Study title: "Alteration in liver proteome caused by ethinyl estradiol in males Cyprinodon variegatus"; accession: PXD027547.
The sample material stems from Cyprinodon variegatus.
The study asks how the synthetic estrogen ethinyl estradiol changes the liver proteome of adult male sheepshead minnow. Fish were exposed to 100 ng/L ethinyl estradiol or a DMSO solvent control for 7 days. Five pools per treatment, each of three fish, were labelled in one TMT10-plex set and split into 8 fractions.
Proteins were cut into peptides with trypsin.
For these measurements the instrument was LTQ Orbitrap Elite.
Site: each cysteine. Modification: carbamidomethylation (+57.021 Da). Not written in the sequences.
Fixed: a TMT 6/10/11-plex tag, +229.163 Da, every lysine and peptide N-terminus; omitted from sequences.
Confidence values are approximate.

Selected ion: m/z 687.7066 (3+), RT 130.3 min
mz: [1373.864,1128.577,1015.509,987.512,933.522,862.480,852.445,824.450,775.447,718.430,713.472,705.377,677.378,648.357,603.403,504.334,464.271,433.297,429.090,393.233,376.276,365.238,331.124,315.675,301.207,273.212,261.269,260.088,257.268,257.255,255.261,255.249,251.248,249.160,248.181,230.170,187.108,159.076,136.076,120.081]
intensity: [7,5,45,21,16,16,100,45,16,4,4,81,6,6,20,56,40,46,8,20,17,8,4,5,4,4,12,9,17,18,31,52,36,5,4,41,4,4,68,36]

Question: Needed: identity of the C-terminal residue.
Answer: Lysine (K).

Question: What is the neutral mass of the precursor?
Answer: Evaluating 3 × (m/z − 1.00728) gives 2060.098 Da.

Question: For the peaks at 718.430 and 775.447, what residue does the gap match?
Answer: A gap of 57.017 fits glycine (G), residue mass 57.021.

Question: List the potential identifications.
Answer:
#1 YAPSGFYIASGDVAGK - secure, 99%

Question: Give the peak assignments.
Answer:
- b6, 852.445
- b5, 705.377
- imm(Y), 136.076
- y3, 504.334
- y2, 433.297
- a6, 824.450
- b7, 1015.509
- tag ion, 230.170
- b2, 464.271
- imm(F), 120.081
- a7, 987.512
- y4, 603.403
- b1, 393.233
- y1, 376.276
- y6, 775.447
- y7, 862.480
- y8, 933.522
- internal SGD, 260.088
- a1, 365.238
- b4, 648.357
- a5, 677.378
- internal ASGD, 331.124
- y5, 718.430
- internal AS, 159.076

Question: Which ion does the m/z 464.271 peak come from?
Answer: The m/z 464.271 peak is b2, meaning the first 2 residues (YA), charge 1+.

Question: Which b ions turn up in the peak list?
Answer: b1, b2, b4, b5, b6 and b7.